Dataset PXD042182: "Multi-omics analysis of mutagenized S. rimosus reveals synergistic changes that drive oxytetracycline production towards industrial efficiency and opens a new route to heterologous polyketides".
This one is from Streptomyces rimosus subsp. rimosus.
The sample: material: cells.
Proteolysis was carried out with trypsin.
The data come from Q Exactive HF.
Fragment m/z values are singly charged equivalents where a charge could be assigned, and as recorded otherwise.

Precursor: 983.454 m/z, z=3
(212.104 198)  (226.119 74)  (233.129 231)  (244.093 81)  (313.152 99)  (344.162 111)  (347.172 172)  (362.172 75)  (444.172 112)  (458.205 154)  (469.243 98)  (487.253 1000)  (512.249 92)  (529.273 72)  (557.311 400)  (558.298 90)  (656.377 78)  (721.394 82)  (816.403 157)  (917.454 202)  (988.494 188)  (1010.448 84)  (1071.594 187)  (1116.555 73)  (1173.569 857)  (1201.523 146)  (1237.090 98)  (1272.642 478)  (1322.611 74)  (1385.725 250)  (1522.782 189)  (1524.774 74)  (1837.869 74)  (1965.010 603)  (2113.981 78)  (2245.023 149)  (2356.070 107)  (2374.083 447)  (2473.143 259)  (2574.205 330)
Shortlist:
1. GGPYTVEMEFDAEHLVGQATC[Carbamidomethyl]VPGVER [very high]
Modified residues: carbamidomethylation on C21
Molecular formula: C127H194N34O43S2
Calculated mass: 2947.3480 Da
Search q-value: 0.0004
Protein: D-aminopeptidase (dppA1, A0ABY3YVA2)
Residues: 216-242
Protein's organism: Streptomyces rimosus
Order not shown by the fragments: G1-P3, E9-F10, D11-E13, P23-R27
Annotation:
(212.104 198) [b3]  (226.119 74) [?]  (233.129 231) [?]  (244.093 81) [?]  (313.152 99) [?]  (344.162 111) [internal PYT-18]  (347.172 172) [?]  (362.172 75) [internal PYT]  (444.172 112) [?]  (458.205 154) [b5-18]  (469.243 98) [?]  (487.253 1000) [?]  (512.249 92) [?]  (529.273 72) [?]  (557.311 400) [y5]  (558.298 90) [?]  (656.377 78) [y6]  (721.394 82) [?]  (816.403 157) [y7]  (917.454 202) [y8]  (988.494 188) [y9]  (1010.448 84) [?]  (1071.594 187) [?]  (1116.555 73) [y10]  (1173.569 857) [y11]  (1201.523 146) [?]  (1237.090 98) [y22(2+)]  (1272.642 478) [y12]  (1322.611 74) [?]  (1385.725 250) [y13]  (1522.782 189) [y14]  (1524.774 74) [?]  (1837.869 74) [y17]  (1965.010 603) [?]  (2113.981 78) [y19]  (2245.023 149) [y20]  (2356.070 107) [y21-18]  (2374.083 447) [y21]  (2473.143 259) [y22]  (2574.205 330) [y23]